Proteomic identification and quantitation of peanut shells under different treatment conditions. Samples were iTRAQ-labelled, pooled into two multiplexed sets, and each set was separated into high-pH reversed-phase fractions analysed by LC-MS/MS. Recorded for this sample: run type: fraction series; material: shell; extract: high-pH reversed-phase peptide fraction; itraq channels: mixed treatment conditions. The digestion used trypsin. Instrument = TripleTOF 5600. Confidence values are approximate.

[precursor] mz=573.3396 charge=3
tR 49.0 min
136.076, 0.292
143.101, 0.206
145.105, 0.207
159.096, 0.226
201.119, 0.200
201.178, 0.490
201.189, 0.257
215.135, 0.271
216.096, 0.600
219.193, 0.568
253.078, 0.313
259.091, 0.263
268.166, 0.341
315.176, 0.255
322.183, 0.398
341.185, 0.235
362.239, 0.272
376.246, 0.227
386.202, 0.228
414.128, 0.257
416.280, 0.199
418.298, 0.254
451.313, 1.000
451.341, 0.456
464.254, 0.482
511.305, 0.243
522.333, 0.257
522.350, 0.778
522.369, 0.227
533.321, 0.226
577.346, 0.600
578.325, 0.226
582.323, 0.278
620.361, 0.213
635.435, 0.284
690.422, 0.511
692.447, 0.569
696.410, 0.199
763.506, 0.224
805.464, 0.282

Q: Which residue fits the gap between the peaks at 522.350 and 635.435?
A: A residue mass of 113.084, that of leucine or isoleucine (L/I), matches the observed gap of 113.085.

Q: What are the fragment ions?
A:
m/z 451.313: y1 +K[+304.2054]
m/z 522.350: y2 +A
m/z 635.435: y3 +L
m/z 692.447: y4 +G
m/z 763.506: y5 +A
m/z 216.096: b2 +TN
m/z 386.202: b4 +VA
m/z 582.323: b6-H2O

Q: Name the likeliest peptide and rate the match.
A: TNVALTLLEAGLAK[+304.2054]
Confidence in the match: near certain, 99%

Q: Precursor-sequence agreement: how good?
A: Against the calculated m/z of 573.3504, the error is -18.8 ppm.

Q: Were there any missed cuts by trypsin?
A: Zero missed sites.

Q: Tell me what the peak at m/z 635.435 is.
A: Ion: y3. m/z: 635.435. Corresponds to the last 3 residues (LAK), charge 1+.

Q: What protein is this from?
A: Ribonuclease (Ahy_A08g041069, A0A445C1J4), residues 670 to 683 (other genes whose proteins hold it: 1).